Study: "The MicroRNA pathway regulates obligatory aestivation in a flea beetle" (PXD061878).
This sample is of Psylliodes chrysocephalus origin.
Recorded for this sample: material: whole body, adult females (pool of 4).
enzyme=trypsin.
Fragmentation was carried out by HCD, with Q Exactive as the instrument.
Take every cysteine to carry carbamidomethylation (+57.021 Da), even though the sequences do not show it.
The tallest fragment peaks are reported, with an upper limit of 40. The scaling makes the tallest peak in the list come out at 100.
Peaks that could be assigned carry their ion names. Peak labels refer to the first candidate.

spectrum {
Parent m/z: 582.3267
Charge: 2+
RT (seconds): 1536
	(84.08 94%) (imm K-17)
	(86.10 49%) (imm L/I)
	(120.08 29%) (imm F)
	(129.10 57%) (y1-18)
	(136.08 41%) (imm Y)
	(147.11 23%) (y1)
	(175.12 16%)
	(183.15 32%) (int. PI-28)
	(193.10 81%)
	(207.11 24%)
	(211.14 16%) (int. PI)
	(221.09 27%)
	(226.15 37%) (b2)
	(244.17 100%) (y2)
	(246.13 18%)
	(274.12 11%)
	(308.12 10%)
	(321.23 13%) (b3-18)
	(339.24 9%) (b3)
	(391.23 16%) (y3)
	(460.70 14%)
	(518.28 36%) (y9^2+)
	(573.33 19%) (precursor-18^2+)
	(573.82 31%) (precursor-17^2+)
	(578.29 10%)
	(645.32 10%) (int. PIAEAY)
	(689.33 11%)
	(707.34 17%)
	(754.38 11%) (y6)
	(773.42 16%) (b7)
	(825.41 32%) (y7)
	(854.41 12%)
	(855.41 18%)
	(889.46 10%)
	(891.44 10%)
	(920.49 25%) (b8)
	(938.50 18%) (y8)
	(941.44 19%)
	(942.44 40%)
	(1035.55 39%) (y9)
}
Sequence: KPIAEAYFPK, probability 99%
Monoisotopic mass: 1162.6386 Da; Precursor error: +0.2 ppm; Share of listed intensity explained: 68%; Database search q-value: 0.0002; From protein: Tyrosinase copper-binding domain-containing protein (PSYICH_LOCUS2862, A0A9P0CNQ5); Position in protein: 265-274; Observed mass: 1162.639 Da; Residues whose order the peaks leave open: E5-Y7